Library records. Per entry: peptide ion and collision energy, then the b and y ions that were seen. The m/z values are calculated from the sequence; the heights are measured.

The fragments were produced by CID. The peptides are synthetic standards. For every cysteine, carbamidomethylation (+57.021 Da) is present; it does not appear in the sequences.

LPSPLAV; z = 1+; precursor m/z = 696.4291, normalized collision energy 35
579.35	10000 b6
508.31	1899 b5
583.34	1700 y6
399.26	1500 y4
395.23	800 b4
486.29	800 y5
211.14	400 b2
298.18	400 b3
302.21	300 y3

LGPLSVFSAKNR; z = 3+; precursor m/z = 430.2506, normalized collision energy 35
588.33	10000 y11 2+
559.82	7085 y10 2+
454.75	2917 y8 2+
511.29	1250 y9 2+
171.11	834 b2
411.24	834 y7 2+

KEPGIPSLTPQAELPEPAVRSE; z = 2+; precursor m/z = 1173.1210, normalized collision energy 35
1820.94	10000 y17
1422.72	9038 y13
1044.55	8848 y20 2+
884.45	5771 y8
658.35	4231 y6
525.30	3462 b5
910.97	3269 y17 2+
997.53	3076 y9
1523.77	3076 y14
923.52	1538 b9
1461.79	1538 b14
1687.89	1154 b16
1109.07	961 y21 2+
1348.71	961 b13
1099.59	769 b21 2+
1126.57	769 y10
1197.61	769 y11
822.47	577 b8
967.52	577 y18 2+
1056.08	577 b20 2+
1636.85	577 y15
391.19	385 y3
711.86	385 y13 2+
1723.89	385 y16
787.39	192 y7
1219.67	192 b12
1325.67	192 y12

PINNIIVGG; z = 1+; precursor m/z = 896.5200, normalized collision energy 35
764.47	10000 b7
665.40	7300 b6
552.31	5898 b5
821.49	5000 b8
686.38	3101 y7
325.19	1000 b3
439.23	1000 b4

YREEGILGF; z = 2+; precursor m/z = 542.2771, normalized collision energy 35
861.45	10000 b7
748.36	7100 b6
223.11	4900 y2
918.47	4500 b8
336.19	3899 y3
459.74	3201 b8 2+
166.09	2300 y1
460.75	900 y8 2+
506.30	600 y5
431.23	500 b7 2+
578.26	500 b4
635.28	400 b5
449.21	300 b3
764.38	300 y7
320.17	200 b2
920.48	200 y8
318.14	100 b5 2+

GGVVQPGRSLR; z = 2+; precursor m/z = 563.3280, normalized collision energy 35
951.54	10000 b10
685.41	8184 y6
214.12	5454 b3
313.19	3940 b4
343.21	3635 y6 2+
456.77	3635 y8 2+
175.12	3333 y1
375.24	3030 y3
531.34	2727 y4
751.42	2424 b8
506.31	2122 y9 2+
407.24	1818 y7 2+
813.47	1818 y7
838.45	1818 b9
441.25	1515 b5
288.20	909 y2
538.30	909 b6
376.21	606 b8 2+
476.27	606 b10 2+
534.82	606 y10 2+
588.36	606 y5
912.54	606 y8

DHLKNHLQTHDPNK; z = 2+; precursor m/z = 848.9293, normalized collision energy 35
791.42	10000 y13 2+
1339.65	9604 b11
358.21	8423 y3
1203.59	2632 y10
1224.62	2236 b10
1089.54	1842 y9
775.88	1578 b13 2+
986.52	1448 b8
366.18	1316 b3
722.89	1184 y12 2+
670.33	1053 b11 2+
711.34	1053 y6
745.37	1053 b6
952.48	1053 y8
1331.68	1053 y11
1087.56	921 b9
473.24	789 y4
494.27	789 b4
253.09	658 b2
610.29	526 y5
858.46	526 b7
666.34	395 y11 2+
261.16	263 y2
1444.77	263 y12
493.76	132 b8 2+
612.82	132 b10 2+

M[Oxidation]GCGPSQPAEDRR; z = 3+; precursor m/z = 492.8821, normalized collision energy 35
556.78	10000 y10 2+
636.79	4348 y11 2+
665.30	2754 y12 2+
528.27	2463 y9 2+
372.19	2174 y6 2+
365.09	1594 b3
166.11	1014 y2 2+
479.74	870 y8 2+
205.06	580 b2
331.22	580 y2
436.22	435 y7 2+
422.12	290 b4
1146.42	290 b11
223.63	145 y3 2+